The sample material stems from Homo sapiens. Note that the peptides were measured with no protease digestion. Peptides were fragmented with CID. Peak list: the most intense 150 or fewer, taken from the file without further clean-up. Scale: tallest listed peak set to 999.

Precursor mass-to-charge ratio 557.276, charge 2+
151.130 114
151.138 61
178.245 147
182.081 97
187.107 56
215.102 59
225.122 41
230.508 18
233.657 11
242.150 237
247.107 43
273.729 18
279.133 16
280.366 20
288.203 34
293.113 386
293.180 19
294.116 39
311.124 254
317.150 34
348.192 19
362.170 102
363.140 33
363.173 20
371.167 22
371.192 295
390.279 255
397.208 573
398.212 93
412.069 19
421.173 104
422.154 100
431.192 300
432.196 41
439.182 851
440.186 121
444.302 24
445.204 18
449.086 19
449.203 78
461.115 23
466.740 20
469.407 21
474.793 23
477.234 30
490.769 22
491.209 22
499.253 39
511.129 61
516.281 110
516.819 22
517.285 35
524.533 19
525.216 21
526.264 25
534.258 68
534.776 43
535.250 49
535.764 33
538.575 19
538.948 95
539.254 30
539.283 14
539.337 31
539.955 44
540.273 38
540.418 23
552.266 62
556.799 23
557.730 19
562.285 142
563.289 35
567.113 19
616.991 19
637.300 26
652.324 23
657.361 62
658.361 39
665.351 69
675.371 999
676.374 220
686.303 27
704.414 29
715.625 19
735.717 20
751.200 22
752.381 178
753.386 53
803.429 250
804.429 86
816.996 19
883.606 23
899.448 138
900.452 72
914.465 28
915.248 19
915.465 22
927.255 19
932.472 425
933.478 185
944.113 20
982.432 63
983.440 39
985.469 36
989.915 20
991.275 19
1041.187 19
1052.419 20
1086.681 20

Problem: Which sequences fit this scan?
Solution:
- DVFSIIQEY: 0.99

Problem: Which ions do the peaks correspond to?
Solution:
  182.081 y1
  187.107 a2
  215.102 b2
  242.150 IQ internal
  293.113 y2-H2O
  294.116 y2-H2O M+1
  311.124 y2
  348.192 FSI internal
  362.170 b3
  363.173 b3 M+1
  371.192 IQE internal
  421.173 y3-H2O
  422.154 y3-NH3
  431.192 b4-H2O
  432.196 b4-H2O M+1
  439.182 y3
  440.186 y3 M+1
  449.203 b4
  534.258 y4-H2O
  552.266 y4
  562.285 b5
  563.289 b5 M+1
  657.361 b6-H2O
  658.361 b6-H2O M+1
  665.351 y5
  675.371 b6
  676.374 b6 M+1
  752.381 y6
  753.386 y6 M+1
  803.429 b7
  804.429 b7 M+1
  899.448 y7
  900.452 y7 M+1
  914.465 b8-H2O
  915.465 b8-H2O M+1
  932.472 b8
  933.478 b8 M+1

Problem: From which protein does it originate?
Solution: TPR and ankyrin repeat-containing protein 1 (TRANK1, O15050), residues 2458 to 2466.